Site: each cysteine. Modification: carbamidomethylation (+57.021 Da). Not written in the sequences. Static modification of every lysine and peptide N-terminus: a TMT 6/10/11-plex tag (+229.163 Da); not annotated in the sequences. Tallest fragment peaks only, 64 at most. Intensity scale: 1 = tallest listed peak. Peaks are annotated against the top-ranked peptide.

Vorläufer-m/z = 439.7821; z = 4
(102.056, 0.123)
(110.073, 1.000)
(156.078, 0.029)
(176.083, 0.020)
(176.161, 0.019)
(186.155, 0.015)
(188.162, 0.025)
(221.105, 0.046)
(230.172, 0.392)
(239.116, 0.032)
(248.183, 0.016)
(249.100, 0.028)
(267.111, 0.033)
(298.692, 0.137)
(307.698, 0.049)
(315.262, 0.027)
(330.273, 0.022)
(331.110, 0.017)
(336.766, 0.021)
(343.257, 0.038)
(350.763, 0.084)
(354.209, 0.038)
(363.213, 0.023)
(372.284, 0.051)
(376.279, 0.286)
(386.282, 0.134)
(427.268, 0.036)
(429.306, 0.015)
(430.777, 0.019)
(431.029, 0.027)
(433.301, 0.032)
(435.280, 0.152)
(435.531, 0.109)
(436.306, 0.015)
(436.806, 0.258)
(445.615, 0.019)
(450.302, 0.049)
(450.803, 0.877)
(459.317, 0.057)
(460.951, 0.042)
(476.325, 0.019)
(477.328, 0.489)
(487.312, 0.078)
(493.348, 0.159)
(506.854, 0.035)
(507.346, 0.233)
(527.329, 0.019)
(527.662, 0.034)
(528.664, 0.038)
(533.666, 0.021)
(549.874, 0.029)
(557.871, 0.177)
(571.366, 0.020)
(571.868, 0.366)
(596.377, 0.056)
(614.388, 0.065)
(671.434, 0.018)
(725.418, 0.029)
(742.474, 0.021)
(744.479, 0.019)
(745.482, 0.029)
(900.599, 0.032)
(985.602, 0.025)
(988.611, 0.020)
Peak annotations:
102.06: imm E
110.07: imm H
221.11: internal HT-H2O
230.17: intact tag
239.12: internal HT
249.10: internal EH-H2O
267.11: internal EH
298.69: y3-H2O²⁺
307.70: y3²⁺
315.26: a1
343.26: b1
350.76: b2²⁺
363.21: y4-H2O²⁺
376.28: y1
386.28: b3²⁺
427.27: b7³⁺
429.31: internal KA
435.28: prec-H2O⁴⁺
435.53: prec-NH3⁴⁺
450.80: b4²⁺
459.32: y2-H2O
460.95: b8³⁺
477.33: y2
507.35: b5²⁺
571.87: b6²⁺
596.38: y3-H2O
614.39: y3
671.43: internal KAEI
725.42: y4-H2O
900.60: b4
What it could be:
1. LKAEIEHTK 99%
Modifications: only the fixed ones; Precursor error: +7.4 ppm; Share of listed intensity explained: 78%; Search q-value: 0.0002; Source protein: Keratin, type II cuticular Hb4 (Krt84, Q99M73); Stretches of unproven order: none

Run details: Sample conditions: organism: Mus musculus; material: skin; treatment: vehicle (propylene glycol, ethanol, water); time: 1 week; fraction: 4. Proteins were subjected to digestion with trypsin. These are HCD spectra acquired on Q Exactive.